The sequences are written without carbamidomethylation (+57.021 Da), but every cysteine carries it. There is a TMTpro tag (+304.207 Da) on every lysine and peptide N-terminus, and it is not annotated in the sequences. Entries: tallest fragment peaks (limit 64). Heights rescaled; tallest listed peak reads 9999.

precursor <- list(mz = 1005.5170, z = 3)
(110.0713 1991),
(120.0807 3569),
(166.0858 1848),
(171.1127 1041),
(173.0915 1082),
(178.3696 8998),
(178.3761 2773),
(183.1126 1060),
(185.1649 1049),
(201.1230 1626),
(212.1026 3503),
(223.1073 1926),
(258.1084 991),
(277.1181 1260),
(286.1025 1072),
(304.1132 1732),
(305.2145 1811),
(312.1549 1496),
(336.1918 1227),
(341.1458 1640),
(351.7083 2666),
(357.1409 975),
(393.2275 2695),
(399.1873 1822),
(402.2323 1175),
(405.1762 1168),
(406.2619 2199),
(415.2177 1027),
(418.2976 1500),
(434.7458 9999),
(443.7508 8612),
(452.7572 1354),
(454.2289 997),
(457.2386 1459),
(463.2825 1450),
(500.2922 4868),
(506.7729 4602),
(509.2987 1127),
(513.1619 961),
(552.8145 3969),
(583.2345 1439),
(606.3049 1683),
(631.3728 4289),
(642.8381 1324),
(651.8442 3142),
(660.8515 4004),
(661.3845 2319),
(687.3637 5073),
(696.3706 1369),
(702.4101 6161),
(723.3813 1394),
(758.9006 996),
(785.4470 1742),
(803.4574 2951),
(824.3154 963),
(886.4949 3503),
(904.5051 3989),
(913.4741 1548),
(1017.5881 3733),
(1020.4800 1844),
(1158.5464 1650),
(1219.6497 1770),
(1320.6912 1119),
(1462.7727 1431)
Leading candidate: TGPAATTLSDTAAAESLVDSSEVTVIGF, probability 0.90
Modifications: only the fixed ones; Formula: C124[13C]7H213N29[15N]2O49; Calculated monoisotopic mass: 3013.5304 Da; Mass error: -0.4 ppm; Intensity explained: 31%; Peptide ends: one end was not made by the enzyme
Annotation: 120.0807 immonium F, 166.0858 y1, 223.1073 y2, 286.1025 internal-SDT-H2O, 304.1132 internal-SDT, 305.2145 cleaved tag, 336.1918 y3, 406.2619 b1, 415.2177 internal-SLVD, 463.2825 b2, 631.3728 b4, 702.4101 b5, 785.4470 b6-H2O, 803.4574 b6, 886.4949 b7-H2O, 904.5051 b7, 1017.5881 b8, 1219.6497 b10, 1320.6912 b11, 1462.7727 b13

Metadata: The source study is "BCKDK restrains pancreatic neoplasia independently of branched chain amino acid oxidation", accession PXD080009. Derived from Mus musculus. Experimental condition: material: pancreas tissue; extract: phosphopeptide enrichment (Fe-NTA). The peptides result from digestion with trypsin. Spectra from Orbitrap Fusion Lumos, fragmentation method HCD.